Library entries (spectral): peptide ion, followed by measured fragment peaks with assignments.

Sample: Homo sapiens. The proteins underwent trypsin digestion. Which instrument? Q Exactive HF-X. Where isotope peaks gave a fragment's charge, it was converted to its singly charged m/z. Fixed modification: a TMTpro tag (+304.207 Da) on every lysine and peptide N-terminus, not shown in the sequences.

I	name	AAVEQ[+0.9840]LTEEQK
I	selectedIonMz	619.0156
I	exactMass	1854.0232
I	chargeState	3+
804.4422, 100 "b5"
675.3996, 76 "b4"
451.3199, 76 "y1"
546.3574, 60 "b3"
447.2884, 38 "b2"
579.3789, 29 "y2"
305.2140, 21 "cleaved tag"
708.4208, 20 "y3"
601.3390, 18
1237.7335, 18
562.3507, 17 "y2-NH3"
376.2514, 17 "b1"
230.1700, 17
259.0924, 16 "int EQ[+0.9840]"
1082.6187, 15
110.0716, 15
323.2243, 14
241.0819, 14 "int EQ[+0.9840]-H2O"
231.0975, 13 "int TE"
120.0810, 13
837.4612, 12 "y4"
197.1284, 11 "int LT-H2O"
175.1190, 11
1000.5612, 11 "b7-H2O"
776.4475, 9 "a5"
561.3671, 9 "y2-H2O"
203.1026, 9 "int TE-CO"
308.1602, 9
213.0868, 9 "int TE-H2O"
388.2874, 9
690.4097, 8 "y3-H2O"
918.5292, 7
225.1231, 7
240.0977, 7
673.3820, 7
326.1704, 6
786.4302, 5 "b5-H2O"
215.1389, 5 "int LT"
917.5252, 5 "b6"
563.2782, 5
418.2977, 5
570.3803, 5
187.1443, 5 "int LT-CO"
1018.5724, 5 "b7"
281.6793, 5 "y2-NH3^2"
647.4074, 5 "a4"
322.2403, 4
158.0925, 4
235.1186, 4
142.0862, 3
233.1797, 3
229.1181, 3 "int VE"
939.5132, 3
518.3608, 3 "a3"
348.2561, 3 "a1"
195.0762, 3
167.0814, 3
402.7250, 3
778.4089, 3
300.4356, 3
676.3634, 3
143.0834, 3
185.0919, 3
232.1767, 3
Probability correct: 99%

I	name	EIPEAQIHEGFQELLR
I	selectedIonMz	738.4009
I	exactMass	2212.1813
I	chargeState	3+
1128.5801, 100 "y9"
110.0717, 95 "Imm-H"
547.3420, 94 "b2"
862.4783, 80 "y7"
991.5211, 77 "y8"
972.5324, 49 "b6"
773.4376, 45 "b4"
434.2574, 40 "b1"
1666.8575, 40 "y14"
844.4737, 32 "b5"
175.1191, 31 "y1"
323.2250, 26
1241.6639, 25 "y10"
1085.6160, 20 "b7"
227.1029, 20 "int PE"
401.2872, 15 "y3"
1440.7603, 14 "y12"
267.1087, 14 "int HE"
298.1400, 12 "int PEA"
426.1983, 12 "int PEAQ"
305.2140, 11 "cleaved tag"
120.0811, 11 "Imm-F"
532.4091, 11
200.1032, 11 "int AQ"
519.3464, 9 "a2"
230.1702, 9
451.3214, 9
2212.1846, 9
1369.7223, 9 "y11"
387.2216, 9
136.0758, 8
805.4547, 8 "y6"
239.1140, 8 "int HE-CO"
322.7007, 8
300.4446, 8
199.1081, 7 "int PE-CO"
418.2979, 6
315.1666, 6
322.2411, 6
841.3831, 6
531.4061, 5
861.5018, 5
954.4687, 5
1408.7365, 5 "b10"
288.2031, 5 "y2"
251.1502, 5 "int IH"
745.4423, 4 "a4"
539.2833, 4 "int PEAQI"
462.1986, 4 "int EGFQ"
258.1086, 4 "int QE"
530.3306, 4 "y4"
422.7401, 4 "y7-H2O^2"
906.9579, 4 "b13^2"
234.1237, 4
658.3890, 4 "y5"
778.4069, 4 "b11^2"
141.1023, 4
706.4742, 4
158.0925, 4 "y1-NH3"
321.2097, 4
249.0983, 4 "int HE-H2O"
728.3008, 4
1111.5535, 3 "y9-NH3"
1352.6991, 3 "y11-NH3"
Probability correct: 99%